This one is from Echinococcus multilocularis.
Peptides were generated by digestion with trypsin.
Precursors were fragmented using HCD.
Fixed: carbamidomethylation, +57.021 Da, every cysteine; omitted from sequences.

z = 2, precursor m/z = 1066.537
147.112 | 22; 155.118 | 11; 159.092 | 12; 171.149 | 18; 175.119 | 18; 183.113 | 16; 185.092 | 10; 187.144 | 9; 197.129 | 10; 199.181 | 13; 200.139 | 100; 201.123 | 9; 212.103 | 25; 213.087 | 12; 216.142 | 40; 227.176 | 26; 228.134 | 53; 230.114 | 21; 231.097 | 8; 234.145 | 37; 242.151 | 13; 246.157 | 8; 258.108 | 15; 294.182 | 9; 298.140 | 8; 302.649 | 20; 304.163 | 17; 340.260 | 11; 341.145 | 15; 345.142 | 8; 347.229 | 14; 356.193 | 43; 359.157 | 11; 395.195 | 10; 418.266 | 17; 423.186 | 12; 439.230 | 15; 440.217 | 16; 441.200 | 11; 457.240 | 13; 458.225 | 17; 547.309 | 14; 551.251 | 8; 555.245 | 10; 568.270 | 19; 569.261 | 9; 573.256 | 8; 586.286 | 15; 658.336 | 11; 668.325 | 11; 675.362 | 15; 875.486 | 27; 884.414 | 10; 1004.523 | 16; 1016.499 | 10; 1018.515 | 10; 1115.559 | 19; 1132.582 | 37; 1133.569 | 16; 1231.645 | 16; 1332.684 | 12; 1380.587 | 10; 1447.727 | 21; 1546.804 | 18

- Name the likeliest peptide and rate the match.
  NIQTEVDTVQESLQEAISK
ID confidence: very high, 99%

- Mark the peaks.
  a2+ 200.139; b2+ 228.134; b3+ 356.193; y10+ 1132.582; y2+ 234.145; y8+ 875.486; int(QT-H2O) 212.103; y1+ 147.112; y13+ 1447.727; int(QT) 230.114; y10-NH3+ 1115.559; b5-H2O+ 568.270; y14+ 1546.804; y4+ 418.266; int(QTEV) 458.225; int(TV-H2O) 183.113; y9+ 1004.523; y11+ 1231.645; b4-NH3+ 440.217; b4-H2O+ 439.230; b5+ 586.286; y6+ 675.362; int(QE) 258.108; int(QTE-H2O) 341.145; y5+ 547.309; y3+ 347.229; int(IQ) 242.151; b4+ 457.240; int(TE-H2O) 213.087; y12+ 1332.684; y6-NH3+ 658.336; int(QTE) 359.157; b6-NH3+ 668.325; b8-NH3+ 884.414; b5-NH3+ 569.261; int(TV) 201.123; int(TE) 231.097; int(QES) 345.142

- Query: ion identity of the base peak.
  The ion at m/z 200.139 is a2+, corresponding to the first 2 residues (NI), charge 1+, minus CO.

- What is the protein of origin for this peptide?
  Tropomyosin (Q95PU1), residues 52 to 70.